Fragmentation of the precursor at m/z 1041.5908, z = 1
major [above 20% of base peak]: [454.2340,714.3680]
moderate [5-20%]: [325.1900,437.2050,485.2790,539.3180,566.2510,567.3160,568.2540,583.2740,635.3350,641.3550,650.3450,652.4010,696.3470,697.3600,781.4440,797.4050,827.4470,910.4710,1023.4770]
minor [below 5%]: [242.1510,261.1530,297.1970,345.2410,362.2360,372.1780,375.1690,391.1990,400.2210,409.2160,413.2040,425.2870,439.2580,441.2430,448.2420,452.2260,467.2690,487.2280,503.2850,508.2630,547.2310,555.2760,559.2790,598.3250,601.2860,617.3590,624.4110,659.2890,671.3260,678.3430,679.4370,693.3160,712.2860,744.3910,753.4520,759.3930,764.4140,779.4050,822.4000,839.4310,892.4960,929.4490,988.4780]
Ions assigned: 714.3680 is y6 | 827.4470 is y7 +L | 539.3180 is b5 | 652.4010 is b6 +L | 781.4440 is b7 +E | 910.4710 is b8 +E | 372.1780 is y3-H2O | 696.3470 is y6-H2O | 764.4140 is b7-NH3 | 624.4110 is a6 | 753.4520 is a7 | 325.1900 is internal LPN | 454.2340 is internal PNLE | 583.2740 is internal PNLEE | 697.3600 is y6-H2O iso1
Call: TLLPNLEEI
Assignment confidence: almost certain, 99%
Mods: none
Elemental formula: C47H80N10O16
Calculated mass: 1040.5754 Da
Precursor error: +7.8 ppm
Backbone bonds with an ion: 6 of 8
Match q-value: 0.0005
Source protein: Rho GTPase-activating protein 5 (ARHGAP5, Q13017)
Residues: 348-356
Neutral mass: 1040.584 Da
Residues the ladder does not order: T1-L2, P4-N5

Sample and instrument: The analysed material came from Homo sapiens. Recorded for this sample: material: pancreatic islets; clinical group: non-diabetic donor; treatment: none (untreated); extract: HLA class I-bound peptides (W6/32 immunoprecipitation). The workflow contained no protease digestion step. Measurements were performed with timsTOF SCP as the instrument.